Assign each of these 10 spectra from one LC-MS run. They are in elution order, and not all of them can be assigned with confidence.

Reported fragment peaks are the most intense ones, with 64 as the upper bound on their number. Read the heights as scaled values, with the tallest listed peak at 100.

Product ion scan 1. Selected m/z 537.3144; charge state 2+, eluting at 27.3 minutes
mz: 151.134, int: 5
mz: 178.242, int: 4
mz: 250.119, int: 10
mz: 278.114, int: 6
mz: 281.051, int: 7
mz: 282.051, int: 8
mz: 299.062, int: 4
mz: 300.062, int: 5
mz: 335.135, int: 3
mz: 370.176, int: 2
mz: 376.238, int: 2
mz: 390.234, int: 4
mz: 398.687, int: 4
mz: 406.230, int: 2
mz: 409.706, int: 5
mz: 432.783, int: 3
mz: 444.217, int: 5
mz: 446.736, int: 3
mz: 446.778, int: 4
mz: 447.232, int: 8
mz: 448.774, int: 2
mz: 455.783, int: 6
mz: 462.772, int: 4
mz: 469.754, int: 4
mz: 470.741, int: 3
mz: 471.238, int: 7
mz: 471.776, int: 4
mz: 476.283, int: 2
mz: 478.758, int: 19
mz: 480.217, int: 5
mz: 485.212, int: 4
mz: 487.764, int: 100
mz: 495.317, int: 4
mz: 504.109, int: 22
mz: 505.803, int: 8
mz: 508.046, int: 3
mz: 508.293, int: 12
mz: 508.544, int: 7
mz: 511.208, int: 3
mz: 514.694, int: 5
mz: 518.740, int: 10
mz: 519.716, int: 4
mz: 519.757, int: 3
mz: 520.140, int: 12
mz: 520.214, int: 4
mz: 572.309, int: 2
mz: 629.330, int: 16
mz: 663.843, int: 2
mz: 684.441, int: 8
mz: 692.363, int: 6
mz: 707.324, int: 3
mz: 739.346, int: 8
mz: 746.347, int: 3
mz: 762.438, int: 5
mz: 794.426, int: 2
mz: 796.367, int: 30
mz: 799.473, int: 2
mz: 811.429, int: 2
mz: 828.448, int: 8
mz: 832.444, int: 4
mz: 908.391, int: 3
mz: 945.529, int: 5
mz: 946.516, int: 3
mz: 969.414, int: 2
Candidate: KLSQELEKV, about even
Peak labels: b7-NH3 811.429; b7 828.448; y7 832.444; y8 945.529

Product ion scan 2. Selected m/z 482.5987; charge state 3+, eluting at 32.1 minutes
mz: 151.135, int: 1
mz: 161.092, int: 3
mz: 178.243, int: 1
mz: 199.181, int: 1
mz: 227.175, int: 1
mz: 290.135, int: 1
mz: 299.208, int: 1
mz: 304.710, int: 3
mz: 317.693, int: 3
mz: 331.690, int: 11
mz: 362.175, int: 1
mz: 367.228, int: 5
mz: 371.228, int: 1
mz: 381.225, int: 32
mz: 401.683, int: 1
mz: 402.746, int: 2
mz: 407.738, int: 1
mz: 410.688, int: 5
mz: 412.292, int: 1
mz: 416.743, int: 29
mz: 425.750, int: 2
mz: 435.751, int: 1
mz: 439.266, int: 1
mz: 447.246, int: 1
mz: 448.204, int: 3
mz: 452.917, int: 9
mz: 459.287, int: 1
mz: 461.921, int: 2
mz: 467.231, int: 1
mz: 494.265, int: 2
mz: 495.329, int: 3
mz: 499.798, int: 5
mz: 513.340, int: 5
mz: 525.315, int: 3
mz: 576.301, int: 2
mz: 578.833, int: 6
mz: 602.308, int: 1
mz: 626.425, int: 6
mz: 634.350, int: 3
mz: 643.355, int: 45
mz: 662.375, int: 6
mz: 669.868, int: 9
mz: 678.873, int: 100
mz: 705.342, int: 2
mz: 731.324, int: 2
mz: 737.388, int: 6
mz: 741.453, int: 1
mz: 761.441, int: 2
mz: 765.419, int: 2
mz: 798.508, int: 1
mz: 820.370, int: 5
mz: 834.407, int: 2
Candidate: KAVLTIDEKGTEAA, almost certain
Peak labels: y2 161.092; y3 290.135; b3 299.208; b6-H2O++ 304.710; b7++ 371.228; y8-H2O++ 401.683; y8++ 410.688; b4 412.292; b8++ 435.751; y5 448.204; y9++ 467.231; b5-H2O 495.329; b9++ 499.798; b5 513.340; y6 576.301; b11++ 578.833; b6 626.425; b12-H2O++ 634.350; b12++ 643.355; b13-H2O++ 669.868; b13++ 678.873; y7 705.342; b7 741.453; y8 820.370

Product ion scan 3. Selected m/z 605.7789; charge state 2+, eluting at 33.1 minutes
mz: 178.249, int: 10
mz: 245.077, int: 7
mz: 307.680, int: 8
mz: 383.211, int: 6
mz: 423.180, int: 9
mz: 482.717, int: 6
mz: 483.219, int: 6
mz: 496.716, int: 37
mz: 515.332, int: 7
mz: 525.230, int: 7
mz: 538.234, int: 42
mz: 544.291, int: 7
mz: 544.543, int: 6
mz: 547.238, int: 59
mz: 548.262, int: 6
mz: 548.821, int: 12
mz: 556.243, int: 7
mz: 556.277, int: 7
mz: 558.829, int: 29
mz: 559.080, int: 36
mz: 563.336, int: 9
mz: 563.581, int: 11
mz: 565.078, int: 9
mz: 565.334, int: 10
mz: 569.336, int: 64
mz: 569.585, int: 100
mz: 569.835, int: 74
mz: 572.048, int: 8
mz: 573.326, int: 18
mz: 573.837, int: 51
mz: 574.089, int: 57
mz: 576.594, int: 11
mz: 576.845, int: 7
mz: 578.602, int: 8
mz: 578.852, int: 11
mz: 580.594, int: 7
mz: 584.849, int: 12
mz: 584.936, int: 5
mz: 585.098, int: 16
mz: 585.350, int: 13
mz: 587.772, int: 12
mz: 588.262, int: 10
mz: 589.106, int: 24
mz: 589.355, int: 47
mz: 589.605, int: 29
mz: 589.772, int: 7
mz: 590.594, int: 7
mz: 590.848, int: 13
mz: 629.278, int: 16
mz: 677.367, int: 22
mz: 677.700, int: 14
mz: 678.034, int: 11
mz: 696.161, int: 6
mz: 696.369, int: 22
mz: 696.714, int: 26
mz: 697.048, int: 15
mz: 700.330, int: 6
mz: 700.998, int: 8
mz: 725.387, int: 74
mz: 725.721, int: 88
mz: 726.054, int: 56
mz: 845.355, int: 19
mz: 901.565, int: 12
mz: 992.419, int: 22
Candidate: HRYGDSEFTV, more likely than not
Peak labels: b7++ 423.180; b8++ 496.716; b9-H2O++ 538.234; b9++ 547.238; b5 629.278; b7 845.355; b8 992.419

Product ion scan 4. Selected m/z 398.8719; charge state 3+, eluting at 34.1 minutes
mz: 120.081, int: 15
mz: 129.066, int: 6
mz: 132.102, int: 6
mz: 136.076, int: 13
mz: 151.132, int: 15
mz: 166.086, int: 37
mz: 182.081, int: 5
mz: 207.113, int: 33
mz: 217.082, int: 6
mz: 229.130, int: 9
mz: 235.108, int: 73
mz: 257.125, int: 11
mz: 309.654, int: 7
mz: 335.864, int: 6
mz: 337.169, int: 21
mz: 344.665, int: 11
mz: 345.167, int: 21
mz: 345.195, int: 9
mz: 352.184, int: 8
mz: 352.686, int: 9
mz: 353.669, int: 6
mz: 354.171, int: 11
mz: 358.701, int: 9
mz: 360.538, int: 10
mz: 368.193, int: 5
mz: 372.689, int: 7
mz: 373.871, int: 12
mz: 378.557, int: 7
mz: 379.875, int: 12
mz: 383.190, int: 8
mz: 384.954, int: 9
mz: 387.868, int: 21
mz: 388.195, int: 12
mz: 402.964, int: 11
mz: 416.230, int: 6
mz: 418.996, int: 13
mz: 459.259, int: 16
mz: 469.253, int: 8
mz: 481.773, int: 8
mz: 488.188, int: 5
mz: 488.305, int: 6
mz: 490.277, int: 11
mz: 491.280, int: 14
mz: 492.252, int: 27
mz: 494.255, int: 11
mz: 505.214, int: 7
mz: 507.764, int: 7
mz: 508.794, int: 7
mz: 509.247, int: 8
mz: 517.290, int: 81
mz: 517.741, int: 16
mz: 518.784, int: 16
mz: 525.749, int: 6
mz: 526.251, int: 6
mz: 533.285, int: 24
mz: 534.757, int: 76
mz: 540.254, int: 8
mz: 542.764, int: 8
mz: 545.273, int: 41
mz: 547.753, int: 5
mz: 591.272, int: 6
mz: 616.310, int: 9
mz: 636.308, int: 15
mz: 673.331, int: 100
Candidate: no confident match

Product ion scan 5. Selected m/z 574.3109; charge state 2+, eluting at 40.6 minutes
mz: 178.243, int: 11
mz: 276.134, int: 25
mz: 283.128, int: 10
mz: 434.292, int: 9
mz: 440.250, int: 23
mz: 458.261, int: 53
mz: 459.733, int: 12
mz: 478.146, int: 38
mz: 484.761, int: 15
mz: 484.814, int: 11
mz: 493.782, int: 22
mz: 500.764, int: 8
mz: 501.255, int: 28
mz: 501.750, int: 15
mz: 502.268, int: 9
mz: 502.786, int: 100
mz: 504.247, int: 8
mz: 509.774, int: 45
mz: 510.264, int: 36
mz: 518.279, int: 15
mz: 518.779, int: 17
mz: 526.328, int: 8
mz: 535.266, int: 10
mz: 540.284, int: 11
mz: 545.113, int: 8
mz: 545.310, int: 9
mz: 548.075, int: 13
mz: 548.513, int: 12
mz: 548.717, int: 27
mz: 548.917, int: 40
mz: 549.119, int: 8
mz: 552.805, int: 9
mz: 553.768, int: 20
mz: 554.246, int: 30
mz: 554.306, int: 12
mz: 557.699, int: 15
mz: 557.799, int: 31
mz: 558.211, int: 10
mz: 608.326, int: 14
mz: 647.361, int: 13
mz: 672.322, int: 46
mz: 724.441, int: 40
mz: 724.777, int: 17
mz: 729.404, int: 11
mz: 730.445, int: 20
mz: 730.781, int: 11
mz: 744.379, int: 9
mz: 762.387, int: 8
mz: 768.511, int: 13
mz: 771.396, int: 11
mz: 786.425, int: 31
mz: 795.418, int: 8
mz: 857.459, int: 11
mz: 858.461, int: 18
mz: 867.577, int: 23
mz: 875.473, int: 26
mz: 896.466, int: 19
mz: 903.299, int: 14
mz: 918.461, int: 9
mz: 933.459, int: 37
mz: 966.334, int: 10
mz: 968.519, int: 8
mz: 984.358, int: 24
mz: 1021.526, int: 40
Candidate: no peptide assigned

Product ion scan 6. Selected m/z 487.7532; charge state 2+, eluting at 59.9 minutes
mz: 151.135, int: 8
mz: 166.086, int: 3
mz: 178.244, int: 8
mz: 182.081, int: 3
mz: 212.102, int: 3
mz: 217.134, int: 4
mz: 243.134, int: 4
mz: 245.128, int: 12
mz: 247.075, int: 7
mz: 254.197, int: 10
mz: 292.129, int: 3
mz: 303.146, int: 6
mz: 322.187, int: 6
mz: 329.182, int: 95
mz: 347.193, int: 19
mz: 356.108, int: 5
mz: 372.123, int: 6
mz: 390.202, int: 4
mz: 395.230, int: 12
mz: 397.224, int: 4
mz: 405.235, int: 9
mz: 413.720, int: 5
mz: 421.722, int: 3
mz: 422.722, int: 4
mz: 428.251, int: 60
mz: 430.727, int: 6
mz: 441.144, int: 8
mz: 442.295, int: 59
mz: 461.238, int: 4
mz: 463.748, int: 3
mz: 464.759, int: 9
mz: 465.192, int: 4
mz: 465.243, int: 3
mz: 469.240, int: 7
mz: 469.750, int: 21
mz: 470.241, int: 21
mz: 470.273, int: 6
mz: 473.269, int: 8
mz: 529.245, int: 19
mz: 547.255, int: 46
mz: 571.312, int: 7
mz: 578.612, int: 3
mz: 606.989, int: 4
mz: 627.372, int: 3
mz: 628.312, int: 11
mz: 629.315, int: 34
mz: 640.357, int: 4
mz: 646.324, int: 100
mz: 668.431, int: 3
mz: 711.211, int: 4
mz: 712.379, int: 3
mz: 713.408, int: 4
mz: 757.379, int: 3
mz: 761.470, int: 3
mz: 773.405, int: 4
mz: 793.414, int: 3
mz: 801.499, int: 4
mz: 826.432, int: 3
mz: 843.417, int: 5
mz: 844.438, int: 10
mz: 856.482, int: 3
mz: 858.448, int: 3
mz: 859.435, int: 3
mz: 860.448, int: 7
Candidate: SQISMVPNV, about even
Peak labels: internal PN 212.102; b3 329.182; y4 428.251; b5-H2O 529.245; b5 547.255; b6-H2O 628.312; b6 646.324

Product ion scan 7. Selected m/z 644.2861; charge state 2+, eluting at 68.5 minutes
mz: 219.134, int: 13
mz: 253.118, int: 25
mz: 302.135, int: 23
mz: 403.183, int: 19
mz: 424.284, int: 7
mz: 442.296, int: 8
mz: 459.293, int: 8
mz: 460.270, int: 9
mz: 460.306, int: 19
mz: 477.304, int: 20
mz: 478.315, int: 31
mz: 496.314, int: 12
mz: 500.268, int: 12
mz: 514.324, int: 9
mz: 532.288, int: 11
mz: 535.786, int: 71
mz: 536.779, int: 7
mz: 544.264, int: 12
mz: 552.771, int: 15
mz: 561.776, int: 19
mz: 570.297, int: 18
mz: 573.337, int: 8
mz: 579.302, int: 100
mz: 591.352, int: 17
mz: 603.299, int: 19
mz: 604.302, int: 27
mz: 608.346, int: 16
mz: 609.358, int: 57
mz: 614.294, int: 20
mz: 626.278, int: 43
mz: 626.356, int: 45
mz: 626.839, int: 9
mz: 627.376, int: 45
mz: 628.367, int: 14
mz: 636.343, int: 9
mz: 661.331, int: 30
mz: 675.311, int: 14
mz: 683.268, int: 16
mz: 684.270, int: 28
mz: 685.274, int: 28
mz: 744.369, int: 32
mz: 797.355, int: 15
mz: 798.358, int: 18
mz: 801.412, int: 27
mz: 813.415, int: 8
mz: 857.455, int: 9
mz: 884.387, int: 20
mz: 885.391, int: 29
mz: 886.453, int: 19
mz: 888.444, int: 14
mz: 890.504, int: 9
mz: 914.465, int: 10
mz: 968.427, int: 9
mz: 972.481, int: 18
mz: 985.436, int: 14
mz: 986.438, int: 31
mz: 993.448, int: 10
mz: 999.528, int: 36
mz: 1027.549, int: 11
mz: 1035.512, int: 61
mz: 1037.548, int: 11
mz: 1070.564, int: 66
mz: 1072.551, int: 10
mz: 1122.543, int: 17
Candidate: unknown
Part of the spectrum fits: RLFDEPQLASL (2+), giving y2 219.134; b4 532.288; y6 628.367; b5 661.331; b8 999.528; b9 1070.564

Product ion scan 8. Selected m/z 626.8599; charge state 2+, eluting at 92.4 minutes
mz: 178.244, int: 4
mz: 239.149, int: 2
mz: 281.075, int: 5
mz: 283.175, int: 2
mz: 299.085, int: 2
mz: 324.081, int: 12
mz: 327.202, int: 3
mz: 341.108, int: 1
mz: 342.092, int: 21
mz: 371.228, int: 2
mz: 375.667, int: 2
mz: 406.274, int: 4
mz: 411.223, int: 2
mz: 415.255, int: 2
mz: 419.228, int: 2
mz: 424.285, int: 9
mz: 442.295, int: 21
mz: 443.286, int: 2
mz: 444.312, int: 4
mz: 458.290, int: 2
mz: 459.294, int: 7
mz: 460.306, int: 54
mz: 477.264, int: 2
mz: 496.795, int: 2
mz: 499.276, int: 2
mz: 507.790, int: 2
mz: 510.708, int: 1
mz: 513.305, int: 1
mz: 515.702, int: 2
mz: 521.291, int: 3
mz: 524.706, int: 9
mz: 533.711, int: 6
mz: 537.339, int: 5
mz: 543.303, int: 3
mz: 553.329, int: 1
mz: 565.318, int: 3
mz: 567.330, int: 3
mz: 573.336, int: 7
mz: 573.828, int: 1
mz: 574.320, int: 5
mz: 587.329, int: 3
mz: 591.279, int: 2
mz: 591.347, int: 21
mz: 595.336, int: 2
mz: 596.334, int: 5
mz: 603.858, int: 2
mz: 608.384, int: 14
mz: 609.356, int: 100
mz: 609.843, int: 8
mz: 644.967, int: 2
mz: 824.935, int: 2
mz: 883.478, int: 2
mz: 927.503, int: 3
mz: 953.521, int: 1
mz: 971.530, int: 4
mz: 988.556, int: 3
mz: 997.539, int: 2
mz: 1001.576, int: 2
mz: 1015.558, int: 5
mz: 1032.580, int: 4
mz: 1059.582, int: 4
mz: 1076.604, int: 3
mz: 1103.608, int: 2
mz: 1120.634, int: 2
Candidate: none found

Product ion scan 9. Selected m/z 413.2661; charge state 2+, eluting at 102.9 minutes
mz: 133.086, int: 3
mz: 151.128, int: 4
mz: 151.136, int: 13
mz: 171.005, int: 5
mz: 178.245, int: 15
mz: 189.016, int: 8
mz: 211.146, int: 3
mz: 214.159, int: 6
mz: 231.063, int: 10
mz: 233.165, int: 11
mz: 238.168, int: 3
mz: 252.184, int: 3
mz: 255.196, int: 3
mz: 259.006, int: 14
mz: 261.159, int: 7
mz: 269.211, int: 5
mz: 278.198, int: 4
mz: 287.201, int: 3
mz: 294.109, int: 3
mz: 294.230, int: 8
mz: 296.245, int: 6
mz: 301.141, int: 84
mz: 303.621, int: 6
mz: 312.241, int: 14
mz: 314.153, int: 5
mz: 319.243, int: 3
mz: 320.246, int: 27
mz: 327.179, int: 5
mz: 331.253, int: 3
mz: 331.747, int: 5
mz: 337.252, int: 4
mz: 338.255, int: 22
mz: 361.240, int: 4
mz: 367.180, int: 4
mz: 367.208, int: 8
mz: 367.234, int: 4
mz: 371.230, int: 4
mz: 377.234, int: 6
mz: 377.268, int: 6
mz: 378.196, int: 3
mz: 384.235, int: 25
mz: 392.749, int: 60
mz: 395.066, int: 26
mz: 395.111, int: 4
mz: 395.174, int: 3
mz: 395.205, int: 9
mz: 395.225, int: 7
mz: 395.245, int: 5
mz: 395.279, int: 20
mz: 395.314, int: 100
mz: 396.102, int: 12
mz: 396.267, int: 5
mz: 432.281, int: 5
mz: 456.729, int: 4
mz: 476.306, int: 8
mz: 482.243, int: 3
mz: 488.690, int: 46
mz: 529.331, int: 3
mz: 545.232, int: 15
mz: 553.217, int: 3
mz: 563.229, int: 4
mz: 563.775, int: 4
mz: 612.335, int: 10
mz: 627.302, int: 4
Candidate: no peptide assigned

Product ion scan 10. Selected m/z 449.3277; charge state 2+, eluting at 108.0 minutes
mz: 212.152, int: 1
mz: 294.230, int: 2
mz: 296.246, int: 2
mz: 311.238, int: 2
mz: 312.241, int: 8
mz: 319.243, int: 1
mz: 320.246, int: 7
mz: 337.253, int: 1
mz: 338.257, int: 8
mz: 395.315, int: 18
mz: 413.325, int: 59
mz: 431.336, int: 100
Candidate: none found

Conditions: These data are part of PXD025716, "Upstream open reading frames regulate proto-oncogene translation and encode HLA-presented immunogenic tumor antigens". Biological source: Homo sapiens. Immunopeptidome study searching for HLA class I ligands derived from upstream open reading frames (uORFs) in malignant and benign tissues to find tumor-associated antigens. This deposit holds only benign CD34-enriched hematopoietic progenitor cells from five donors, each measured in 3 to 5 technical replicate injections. HLA class I immunoaffinity purification with pan-HLA antibody W6/32 from CD34-enriched progenitor cells; peptides separated on 25 cm PepMap nano-LC column, 90 min gradient, Orbitrap Fusion Lumos, data-dependent top-speed CID, m/z 400–650. Experimental condition: material: CD34-enriched hematopoietic progenitor cells from mobilized blood; clinical group: benign (no hematological malignancy); extract: HLA class I peptides (W6/32 immunoaffinity); method: nano-LC-MS/MS, Orbitrap Fusion Lumos, CID, positive. The analysis was done without digesting the sample with a protease. Peptide fragmentation: CID.